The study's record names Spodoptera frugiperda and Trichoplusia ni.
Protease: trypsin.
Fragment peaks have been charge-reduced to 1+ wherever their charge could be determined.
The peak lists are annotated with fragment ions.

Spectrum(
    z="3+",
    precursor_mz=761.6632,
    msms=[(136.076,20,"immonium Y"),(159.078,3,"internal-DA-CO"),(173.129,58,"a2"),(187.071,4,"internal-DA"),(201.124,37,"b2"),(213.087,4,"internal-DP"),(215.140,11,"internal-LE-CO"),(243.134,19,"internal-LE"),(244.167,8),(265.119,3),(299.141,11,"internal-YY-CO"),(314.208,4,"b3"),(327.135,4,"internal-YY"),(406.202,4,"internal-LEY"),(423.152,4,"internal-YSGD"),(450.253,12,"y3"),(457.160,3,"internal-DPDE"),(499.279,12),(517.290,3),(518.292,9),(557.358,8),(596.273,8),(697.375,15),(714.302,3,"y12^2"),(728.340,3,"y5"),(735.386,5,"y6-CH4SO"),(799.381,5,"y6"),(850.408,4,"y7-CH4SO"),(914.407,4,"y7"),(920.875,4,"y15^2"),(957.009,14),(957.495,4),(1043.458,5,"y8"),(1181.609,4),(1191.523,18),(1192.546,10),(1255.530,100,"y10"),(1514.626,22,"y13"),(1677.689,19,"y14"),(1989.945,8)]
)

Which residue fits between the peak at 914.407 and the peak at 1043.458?
gap=129.051; residue=glutamate (E); residue mass=129.043

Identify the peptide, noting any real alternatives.
TVLEYYSGDPDEDAYDM[Oxidation]RK (high)

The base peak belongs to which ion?
m/z 1255.530 is y10: the last 10 residues (PDEDAYDMRK), charge 1+.